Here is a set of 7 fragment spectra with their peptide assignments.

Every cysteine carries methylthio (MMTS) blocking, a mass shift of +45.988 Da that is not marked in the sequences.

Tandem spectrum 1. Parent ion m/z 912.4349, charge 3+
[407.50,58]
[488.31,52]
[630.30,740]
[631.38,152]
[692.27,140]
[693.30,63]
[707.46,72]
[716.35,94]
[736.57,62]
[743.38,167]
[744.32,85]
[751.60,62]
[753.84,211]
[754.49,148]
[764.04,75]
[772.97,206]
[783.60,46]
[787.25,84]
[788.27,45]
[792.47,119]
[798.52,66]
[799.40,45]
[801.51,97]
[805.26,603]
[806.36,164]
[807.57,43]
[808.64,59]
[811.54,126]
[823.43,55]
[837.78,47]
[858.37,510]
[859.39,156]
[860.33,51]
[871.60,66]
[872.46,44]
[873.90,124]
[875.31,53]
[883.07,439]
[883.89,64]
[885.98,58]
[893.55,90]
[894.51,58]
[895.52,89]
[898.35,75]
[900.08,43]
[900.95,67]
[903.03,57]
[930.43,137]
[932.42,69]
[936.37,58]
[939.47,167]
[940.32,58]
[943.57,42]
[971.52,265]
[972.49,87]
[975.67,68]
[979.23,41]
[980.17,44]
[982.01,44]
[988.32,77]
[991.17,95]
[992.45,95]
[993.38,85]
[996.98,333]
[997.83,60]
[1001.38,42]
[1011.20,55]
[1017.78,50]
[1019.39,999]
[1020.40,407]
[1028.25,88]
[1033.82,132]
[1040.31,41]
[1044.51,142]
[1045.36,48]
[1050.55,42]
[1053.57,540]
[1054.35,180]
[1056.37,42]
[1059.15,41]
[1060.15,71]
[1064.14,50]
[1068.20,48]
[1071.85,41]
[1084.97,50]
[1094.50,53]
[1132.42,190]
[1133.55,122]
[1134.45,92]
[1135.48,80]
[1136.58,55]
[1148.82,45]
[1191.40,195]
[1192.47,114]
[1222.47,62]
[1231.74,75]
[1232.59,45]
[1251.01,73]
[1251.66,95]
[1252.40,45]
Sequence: EYEADERGPPSEALGYLDLPSGDVR
P(correct): 90%
Elemental formula: C118H179N31O44
Share of listed intensity explained: 47%
Residues the ladder does not order: E1-G8, P9-A13, P20-R25
Ion assignments: 630.30 [y6+], 631.38 [y6+ isotope], 716.35 [b13++], 743.38 [y7+], 744.32 [y7+ isotope], 772.97 [b14++], 792.47 [b15-H2O++], 801.51 [b15++], 858.37 [y8+], 859.39 [y8+ isotope], 873.90 [b16-H2O++], 875.31 [b7-H2O+], 883.07 [b16++], 893.55 [y17++], 930.43 [b17-H2O++], 939.47 [b17++], 971.52 [y9+], 972.49 [y9+ isotope], 991.17 [y19-H2O++], 996.98 [b18++], 1019.39 [a9+], 1044.51 [b19-H2O++], 1053.57 [b19++]

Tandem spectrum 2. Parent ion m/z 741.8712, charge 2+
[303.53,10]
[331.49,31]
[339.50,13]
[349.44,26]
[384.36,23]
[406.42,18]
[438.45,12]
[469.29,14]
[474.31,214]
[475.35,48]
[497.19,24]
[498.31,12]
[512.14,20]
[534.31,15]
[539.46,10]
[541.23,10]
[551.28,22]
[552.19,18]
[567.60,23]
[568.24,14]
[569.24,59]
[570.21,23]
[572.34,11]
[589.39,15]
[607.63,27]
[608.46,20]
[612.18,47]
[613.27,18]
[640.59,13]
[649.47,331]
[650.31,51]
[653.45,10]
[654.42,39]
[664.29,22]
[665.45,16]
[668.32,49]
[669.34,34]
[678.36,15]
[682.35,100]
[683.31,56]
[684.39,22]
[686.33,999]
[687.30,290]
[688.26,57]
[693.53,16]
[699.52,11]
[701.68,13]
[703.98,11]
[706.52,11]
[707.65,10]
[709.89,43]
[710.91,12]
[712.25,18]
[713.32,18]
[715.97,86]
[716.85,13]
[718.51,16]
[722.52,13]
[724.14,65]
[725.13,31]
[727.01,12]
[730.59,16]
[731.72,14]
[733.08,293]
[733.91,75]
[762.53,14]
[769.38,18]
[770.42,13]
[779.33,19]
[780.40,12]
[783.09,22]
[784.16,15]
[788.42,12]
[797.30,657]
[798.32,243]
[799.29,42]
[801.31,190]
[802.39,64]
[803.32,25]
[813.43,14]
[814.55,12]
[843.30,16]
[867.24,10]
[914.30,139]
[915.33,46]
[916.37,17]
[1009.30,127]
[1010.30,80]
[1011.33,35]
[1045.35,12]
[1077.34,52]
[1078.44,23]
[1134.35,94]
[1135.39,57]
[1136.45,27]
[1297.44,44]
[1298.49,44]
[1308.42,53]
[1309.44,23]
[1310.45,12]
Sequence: GKYGYIDPDGNKR
P(correct): 99%
Elemental formula: C65H99N19O21
Share of listed intensity explained: 74%
Residues the ladder does not order: G1-K2, P8-D9, G10-K12
Ion assignments: 474.31 [y4+], 475.35 [y4+ isotope], 551.28 [b5-H2O+], 569.24 [b5+], 570.21 [b5+ isotope], 649.47 [y11++], 664.29 [b6-H2O+], 668.32 [y6-H2O+], 682.35 [b6+], 683.31 [b6+ isotope], 686.33 [y6+], 687.30 [y6+ isotope], 733.08 [p-H2O++], 797.30 [b7+], 798.32 [b7+ isotope], 801.31 [y7+], 802.39 [y7+ isotope], 914.30 [y8+], 915.33 [y8+ isotope], 1009.30 [b9+], 1010.30 [b9+ isotope], 1077.34 [y9+], 1078.44 [y9+ isotope], 1134.35 [y10+], 1135.39 [y10+ isotope], 1297.44 [y11+], 1298.49 [y11+ isotope], 1308.42 [b12+], 1309.44 [b12+ isotope]

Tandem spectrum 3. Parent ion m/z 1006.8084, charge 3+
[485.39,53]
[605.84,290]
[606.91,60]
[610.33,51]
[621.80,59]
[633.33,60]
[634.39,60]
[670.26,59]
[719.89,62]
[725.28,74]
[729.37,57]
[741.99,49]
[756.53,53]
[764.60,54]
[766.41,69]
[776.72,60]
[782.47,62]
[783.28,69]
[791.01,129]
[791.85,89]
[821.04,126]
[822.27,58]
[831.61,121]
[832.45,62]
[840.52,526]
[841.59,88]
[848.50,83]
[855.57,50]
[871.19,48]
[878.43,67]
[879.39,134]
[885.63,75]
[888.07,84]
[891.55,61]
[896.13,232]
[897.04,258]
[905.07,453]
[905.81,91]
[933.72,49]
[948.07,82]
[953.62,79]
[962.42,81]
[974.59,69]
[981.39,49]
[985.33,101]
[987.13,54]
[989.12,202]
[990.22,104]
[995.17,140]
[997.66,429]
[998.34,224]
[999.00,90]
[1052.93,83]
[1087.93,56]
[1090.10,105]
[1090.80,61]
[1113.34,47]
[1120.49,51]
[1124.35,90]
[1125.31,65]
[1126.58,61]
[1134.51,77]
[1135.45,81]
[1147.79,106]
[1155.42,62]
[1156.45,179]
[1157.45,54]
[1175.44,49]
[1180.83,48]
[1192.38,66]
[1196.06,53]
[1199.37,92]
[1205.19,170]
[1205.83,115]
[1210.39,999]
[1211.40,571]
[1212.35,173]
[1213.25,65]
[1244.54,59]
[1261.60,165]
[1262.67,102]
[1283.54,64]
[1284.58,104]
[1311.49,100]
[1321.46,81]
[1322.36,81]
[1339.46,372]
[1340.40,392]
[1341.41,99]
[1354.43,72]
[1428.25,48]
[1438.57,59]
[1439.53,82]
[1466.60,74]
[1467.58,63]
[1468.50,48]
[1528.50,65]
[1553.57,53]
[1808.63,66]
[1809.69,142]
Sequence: YSM(ox)VIDDGKVTQLNVEPDGTGLSCSLSK
P(correct): 99%
Elemental formula: C126H208N32O47S3
Share of listed intensity explained: 54%
Residues the ladder does not order: Y1-M3, D7-K9, T11-L13, G19-G21, L22-K28
Ion assignments: 605.84 [y12++], 610.33 [b5+], 719.89 [y14++], 725.28 [b6+], 776.72 [y15++], 783.28 [y7+], 791.01 [b14++], 840.52 [b15++ or y8+], 879.39 [b8-H2O+], 905.07 [b16++], 948.07 [y18++], 953.62 [b17++], 981.39 [y10-NH3+], 997.66 [y19++], 998.34 [y10+], 1090.10 [y21++ or b20++], 1113.34 [y11+], 1124.35 [b10+], 1125.31 [b10+ isotope], 1147.79 [y22++], 1192.38 [y12-H2O+], 1205.19 [y23++], 1210.39 [y12+], 1211.40 [y12+ isotope], 1261.60 [y24++], 1311.49 [y25++], 1321.46 [y13-H2O+], 1322.36 [y13-NH3+], 1339.46 [y13+], 1340.40 [y13+ isotope], 1438.57 [y14+], 1466.60 [b13+], 1467.58 [b13+ isotope], 1808.63 [b16+]

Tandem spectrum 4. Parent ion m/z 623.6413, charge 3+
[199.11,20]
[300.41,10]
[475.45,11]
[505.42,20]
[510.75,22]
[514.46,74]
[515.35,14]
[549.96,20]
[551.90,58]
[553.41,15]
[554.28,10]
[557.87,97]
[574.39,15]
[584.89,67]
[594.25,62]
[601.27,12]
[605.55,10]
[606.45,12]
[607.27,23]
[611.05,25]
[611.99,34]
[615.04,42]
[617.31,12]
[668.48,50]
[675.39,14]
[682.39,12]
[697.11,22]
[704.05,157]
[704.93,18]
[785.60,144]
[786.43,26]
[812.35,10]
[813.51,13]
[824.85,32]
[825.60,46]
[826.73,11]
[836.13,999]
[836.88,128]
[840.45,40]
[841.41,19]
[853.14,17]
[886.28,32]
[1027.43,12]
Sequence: VVTYADNGYGFEAVVHK
P(correct): 99%
Elemental formula: C86H125N21O26
Share of listed intensity explained: 64%
Residues the ladder does not order: N7-Y9, G10-F11, E12-K17
Ion assignments: 199.11 [b2+], 557.87 [y15+++], 594.25 [b11++], 611.05 [y11++], 668.48 [y12++], 704.05 [y13++], 785.60 [y14++], 836.13 [y15++], 886.28 [y8+]

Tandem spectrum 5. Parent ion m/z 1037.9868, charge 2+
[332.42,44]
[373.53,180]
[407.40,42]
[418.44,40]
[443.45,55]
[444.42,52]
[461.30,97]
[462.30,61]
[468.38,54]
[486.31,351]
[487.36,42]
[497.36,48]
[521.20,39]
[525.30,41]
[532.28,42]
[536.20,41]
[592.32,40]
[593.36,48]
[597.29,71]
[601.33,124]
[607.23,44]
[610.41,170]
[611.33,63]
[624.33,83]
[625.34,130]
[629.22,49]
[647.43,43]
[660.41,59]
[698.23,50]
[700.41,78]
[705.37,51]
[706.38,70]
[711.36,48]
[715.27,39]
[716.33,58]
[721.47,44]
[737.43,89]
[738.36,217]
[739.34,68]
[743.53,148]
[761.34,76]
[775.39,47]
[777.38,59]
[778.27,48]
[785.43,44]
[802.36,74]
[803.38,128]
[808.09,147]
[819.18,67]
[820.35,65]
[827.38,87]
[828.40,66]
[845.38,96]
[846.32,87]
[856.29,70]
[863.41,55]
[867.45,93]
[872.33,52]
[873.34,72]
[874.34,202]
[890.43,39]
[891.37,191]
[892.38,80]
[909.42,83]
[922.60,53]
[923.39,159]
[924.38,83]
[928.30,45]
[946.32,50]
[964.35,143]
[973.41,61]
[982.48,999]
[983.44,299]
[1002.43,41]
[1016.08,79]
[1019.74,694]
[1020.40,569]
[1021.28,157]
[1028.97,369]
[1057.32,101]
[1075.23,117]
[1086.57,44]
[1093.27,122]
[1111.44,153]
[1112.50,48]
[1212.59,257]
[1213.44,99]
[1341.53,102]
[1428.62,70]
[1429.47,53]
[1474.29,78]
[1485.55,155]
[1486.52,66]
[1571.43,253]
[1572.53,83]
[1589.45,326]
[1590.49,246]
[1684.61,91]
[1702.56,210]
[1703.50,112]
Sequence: ETTEEGSETEPGKVDLPEK
P(correct): 99%
Elemental formula: C86H139N21O38
Share of listed intensity explained: 47%
Residues the ladder does not order: P11-K13, P17-K19
Ion assignments: 461.30 [b4+], 486.31 [y4+], 487.36 [y4+ isotope], 601.33 [y5+], 629.22 [b6-H2O+], 700.41 [y6+], 716.33 [b7-H2O+], 743.53 [y14++], 808.09 [y15++], 845.38 [b8-H2O+], 867.45 [y8-H2O+], 872.33 [y16++], 946.32 [b9-H2O+], 964.35 [b9+], 973.41 [y18++], 982.48 [y9+], 983.44 [y9+ isotope], 1028.97 [p-H2O++], 1075.23 [b10-H2O+], 1093.27 [b10+], 1111.44 [y10+], 1112.50 [y10+ isotope], 1212.59 [y11+], 1213.44 [y11+ isotope], 1341.53 [y12+], 1428.62 [y13+], 1429.47 [y13+ isotope], 1485.55 [y14+], 1486.52 [y14+ isotope], 1589.45 [b15+], 1590.49 [b15+ isotope], 1684.61 [b16-H2O+], 1702.56 [b16+], 1703.50 [b16+ isotope]

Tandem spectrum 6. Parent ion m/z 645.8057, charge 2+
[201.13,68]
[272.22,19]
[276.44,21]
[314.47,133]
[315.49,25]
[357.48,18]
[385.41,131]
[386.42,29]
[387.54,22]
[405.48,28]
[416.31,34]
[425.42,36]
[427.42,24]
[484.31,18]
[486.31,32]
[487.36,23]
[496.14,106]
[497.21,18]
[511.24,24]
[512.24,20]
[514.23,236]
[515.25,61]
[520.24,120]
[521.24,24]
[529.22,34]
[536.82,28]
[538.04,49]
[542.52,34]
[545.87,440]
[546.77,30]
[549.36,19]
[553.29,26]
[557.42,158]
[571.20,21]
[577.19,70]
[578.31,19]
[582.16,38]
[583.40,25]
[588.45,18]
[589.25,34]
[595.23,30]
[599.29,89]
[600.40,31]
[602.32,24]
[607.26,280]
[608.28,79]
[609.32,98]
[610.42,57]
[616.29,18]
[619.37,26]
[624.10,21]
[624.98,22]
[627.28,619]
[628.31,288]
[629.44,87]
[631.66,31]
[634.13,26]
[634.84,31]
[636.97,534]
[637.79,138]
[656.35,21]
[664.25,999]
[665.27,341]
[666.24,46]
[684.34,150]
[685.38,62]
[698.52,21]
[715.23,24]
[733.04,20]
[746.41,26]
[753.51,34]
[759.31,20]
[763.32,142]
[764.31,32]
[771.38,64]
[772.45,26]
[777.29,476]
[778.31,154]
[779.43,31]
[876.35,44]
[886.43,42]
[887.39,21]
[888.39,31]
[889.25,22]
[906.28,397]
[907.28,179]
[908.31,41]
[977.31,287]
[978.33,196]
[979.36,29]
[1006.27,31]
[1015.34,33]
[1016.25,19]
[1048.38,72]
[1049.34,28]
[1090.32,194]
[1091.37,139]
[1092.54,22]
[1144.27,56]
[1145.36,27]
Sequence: AELAELGSDEEK
P(correct): 99%
Elemental formula: C53H87N13O24
Share of listed intensity explained: 70%
Residues the ladder does not order: A1-E2, E11-K12
Ion assignments: 201.13 [b2+], 486.31 [a5+], 496.14 [b5-H2O+], 514.23 [b5+], 515.25 [b5+ isotope], 520.24 [y4+], 521.24 [y4+ isotope], 545.87 [y10++], 589.25 [y5-H2O+], 599.29 [a6+], 607.26 [y5+], 608.28 [y5+ isotope], 609.32 [b6-H2O+], 627.28 [b6+], 628.31 [b6+ isotope], 636.97 [p-H2O++], 656.35 [a7+], 664.25 [y6+], 665.27 [y6+ isotope], 684.34 [b7+], 685.38 [b7+ isotope], 759.31 [y7-H2O+], 771.38 [b8+], 772.45 [b8+ isotope], 777.29 [y7+], 778.31 [y7+ isotope], 886.43 [b9+], 887.39 [b9+ isotope], 888.39 [y8-H2O+], 889.25 [y8-H2O+ isotope], 906.28 [y8+], 907.28 [y8+ isotope], 977.31 [y9+], 978.33 [y9+ isotope], 1015.34 [b10+], 1016.25 [b10+ isotope]

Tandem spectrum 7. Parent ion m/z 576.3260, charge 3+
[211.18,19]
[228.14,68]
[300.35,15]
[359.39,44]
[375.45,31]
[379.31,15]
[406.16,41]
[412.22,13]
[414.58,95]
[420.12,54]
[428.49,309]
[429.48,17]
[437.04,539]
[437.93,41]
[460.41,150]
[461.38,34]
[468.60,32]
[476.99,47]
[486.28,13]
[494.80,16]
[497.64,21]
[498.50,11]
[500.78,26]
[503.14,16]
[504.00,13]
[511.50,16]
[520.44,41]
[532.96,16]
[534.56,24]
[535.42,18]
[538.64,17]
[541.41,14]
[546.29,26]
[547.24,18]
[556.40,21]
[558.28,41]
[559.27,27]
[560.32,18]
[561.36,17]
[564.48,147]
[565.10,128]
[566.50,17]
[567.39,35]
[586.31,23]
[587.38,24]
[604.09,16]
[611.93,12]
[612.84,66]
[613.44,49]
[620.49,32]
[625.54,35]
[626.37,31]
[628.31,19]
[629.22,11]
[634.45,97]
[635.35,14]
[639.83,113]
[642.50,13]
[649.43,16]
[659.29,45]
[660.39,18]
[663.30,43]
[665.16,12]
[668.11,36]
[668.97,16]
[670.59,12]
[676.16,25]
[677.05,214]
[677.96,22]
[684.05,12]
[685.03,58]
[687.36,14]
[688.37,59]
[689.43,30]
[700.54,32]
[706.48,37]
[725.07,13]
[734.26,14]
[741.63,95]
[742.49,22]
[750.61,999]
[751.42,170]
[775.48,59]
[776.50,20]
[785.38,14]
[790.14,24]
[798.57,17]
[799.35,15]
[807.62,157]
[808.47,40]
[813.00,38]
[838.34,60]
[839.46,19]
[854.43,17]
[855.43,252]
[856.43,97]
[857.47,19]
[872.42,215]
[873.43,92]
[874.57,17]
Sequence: LNFQRPVPSDITIAR
P(correct): 99%
Elemental formula: C77H127N23O22
Share of listed intensity explained: 59%
Residues the ladder does not order: P6-V7, D10-I11, T12-R15
Ion assignments: 428.49 [b7++], 437.04 [y8++], 460.41 [y4+], 461.38 [y4+ isotope], 612.84 [y11++], 634.45 [b11++], 659.29 [b5+], 660.39 [b5+ isotope], 677.05 [y12++], 688.37 [y6+], 689.43 [y6+ isotope], 741.63 [b13++ or y13-H2O++], 750.61 [y13++], 775.48 [y7+], 776.50 [y7+ isotope], 807.62 [y14++], 855.43 [b7+], 856.43 [b7+ isotope], 872.42 [y8+], 873.43 [y8+ isotope]

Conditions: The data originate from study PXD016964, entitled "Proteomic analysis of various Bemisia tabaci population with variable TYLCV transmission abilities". The origin of the sample is Bemisia tabaci. Whole-body proteomes of nine laboratory-reared whitefly populations from two cryptic species (MEAM1 and MED) differing in their ability to transmit Tomato yellow leaf curl virus were compared. The aim was to find insect and bacterial symbiont proteins associated with efficient virus transmission, with three biological and three technical replicates per population. The sample: material: whole adult insects; medium: cotton seedlings. Proteins were subjected to digestion with trypsin. Acquisition was done on LTQ Orbitrap Velos. Fragments were measured at unit resolution, so match them within 0.5 m/z.